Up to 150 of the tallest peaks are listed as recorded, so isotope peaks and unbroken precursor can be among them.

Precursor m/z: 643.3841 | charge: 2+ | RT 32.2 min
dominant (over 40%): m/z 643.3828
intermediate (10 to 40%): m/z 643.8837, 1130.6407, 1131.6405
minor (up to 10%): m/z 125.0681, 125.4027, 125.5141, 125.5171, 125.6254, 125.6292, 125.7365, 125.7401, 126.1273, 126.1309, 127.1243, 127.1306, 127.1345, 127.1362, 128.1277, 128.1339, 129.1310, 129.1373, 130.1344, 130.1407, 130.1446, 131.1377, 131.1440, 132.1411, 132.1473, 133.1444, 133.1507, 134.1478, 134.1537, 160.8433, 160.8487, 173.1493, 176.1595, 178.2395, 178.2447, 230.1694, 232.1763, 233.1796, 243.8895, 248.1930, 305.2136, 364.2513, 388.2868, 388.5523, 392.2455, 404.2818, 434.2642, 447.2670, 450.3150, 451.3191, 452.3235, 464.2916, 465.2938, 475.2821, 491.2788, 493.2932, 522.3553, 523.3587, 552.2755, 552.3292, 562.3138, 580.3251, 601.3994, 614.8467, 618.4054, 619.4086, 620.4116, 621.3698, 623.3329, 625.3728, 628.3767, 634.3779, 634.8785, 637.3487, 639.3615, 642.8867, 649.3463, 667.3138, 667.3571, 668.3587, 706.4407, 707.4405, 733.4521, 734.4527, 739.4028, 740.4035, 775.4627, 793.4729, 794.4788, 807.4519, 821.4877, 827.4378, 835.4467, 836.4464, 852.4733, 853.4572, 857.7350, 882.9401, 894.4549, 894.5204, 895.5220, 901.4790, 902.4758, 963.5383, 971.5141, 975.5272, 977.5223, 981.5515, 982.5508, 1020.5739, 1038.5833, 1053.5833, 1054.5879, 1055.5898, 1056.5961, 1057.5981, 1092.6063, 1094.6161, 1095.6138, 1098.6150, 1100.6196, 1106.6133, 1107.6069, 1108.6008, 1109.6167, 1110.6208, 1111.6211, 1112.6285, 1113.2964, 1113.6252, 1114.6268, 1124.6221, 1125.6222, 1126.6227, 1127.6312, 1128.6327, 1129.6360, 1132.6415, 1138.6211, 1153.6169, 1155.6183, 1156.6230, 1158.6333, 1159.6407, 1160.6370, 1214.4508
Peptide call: (+304.21)-STSSPAK(+304.21)
Probability: 99%
Molecular formula: C43[13C]14H98N10[15N]4O18 | Mass error: +0.1 ppm | Share of listed intensity explained: 71% | Backbone bonds with an ion: 6 of 6 | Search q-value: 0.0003
Assignments: prec++ (643.38), prec++ 13C (643.88), y3 (619.41), reporter (127.12), reporter (126.13), reporter (127.13), reporter (128.13), reporter (130.14), reporter (130.13), reporter (129.13), b4 (667.36), reporter (128.13), reporter (129.14), reporter (132.14), reporter (131.14), reporter (131.14), y1 (451.32), reporter (134.15), reporter (133.14), reporter (132.15), reporter (133.15), y4 (706.44), b1 (392.25), prec-H2O++ (634.38), b6 (835.45), y6 (894.52), b3 (580.33), y5 (793.47), cleaved tag (305.21), b2 (493.29), a4 (639.36), b4-H2O (649.35), a6 (807.45), a3 (552.33), b3-H2O (562.31), y2 (522.36), y3 13C (620.41), a2 (465.29), b6 13C (836.45), prec-H2O++ 13C (634.88), reporter (127.13), y4 13C (707.44), a1 (364.25), b4 13C (668.36), y1 13C (452.32), y5 13C (794.48), y6 13C (895.52), reporter (126.13), reporter (127.14), reporter (130.14), y3-H2O (601.40), y2 13C (523.36), b2-H2O (475.28), y5-H2O (775.46), reporter (134.15)

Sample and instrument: Material from Homo sapiens was analysed. Recorded for this sample: strain: GSC456; material: glioblastoma stem cells; health: glioblastoma; fraction: 04. Enzyme: trypsin. Acquired on Orbitrap Fusion Lumos with HCD.